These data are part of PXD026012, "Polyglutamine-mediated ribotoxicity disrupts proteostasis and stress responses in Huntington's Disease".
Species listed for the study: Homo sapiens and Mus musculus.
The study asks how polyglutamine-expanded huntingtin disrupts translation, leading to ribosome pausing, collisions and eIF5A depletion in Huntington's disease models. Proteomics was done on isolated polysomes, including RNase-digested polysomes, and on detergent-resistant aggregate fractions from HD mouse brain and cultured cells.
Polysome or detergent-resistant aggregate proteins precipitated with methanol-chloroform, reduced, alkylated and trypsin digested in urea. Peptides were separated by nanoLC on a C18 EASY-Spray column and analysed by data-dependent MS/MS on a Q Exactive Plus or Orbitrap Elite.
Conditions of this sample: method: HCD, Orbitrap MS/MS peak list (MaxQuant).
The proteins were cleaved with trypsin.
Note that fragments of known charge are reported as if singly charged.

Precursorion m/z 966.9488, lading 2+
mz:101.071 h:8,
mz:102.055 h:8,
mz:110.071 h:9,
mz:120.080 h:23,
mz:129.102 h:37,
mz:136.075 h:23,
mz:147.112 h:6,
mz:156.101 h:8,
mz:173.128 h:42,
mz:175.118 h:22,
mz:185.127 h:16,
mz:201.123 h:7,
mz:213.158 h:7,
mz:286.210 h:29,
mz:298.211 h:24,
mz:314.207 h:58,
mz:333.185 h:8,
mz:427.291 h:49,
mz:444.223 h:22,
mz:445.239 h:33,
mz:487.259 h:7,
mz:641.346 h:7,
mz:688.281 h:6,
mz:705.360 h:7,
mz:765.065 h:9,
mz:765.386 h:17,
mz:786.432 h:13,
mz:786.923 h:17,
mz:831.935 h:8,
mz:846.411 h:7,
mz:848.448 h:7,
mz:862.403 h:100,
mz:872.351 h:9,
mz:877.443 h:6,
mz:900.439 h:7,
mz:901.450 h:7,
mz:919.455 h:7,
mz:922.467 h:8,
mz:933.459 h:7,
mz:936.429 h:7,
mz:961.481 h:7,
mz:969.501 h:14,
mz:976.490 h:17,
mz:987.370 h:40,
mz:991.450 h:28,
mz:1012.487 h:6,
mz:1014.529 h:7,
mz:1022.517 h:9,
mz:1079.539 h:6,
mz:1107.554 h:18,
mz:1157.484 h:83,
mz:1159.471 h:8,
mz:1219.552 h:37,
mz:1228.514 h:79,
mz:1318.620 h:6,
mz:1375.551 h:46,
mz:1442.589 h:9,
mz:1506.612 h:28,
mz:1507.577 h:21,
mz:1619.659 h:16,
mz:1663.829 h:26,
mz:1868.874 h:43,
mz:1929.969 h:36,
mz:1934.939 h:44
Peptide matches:
#1 K[+72.0211]LLMM[+15.9949]AGIDDC[+57.0215]YTSAR	more likely than not
Neutral mass: 1931.883 Da
Assignments:
* 136.075 = immonium Y
* 173.128 = a1
* 175.118 = y1
* 286.210 = a2
* 314.207 = b2
* 333.185 = y3
* 427.291 = b3
* 688.281 = y12++
* 705.360 = b5
* 872.351 = y7
* 987.370 = y8
* 1157.484 = y10
* 1228.514 = y11
* 1375.551 = y12
* 1442.589 = y13-CH4SO
* 1506.612 = y13
* 1619.659 = y14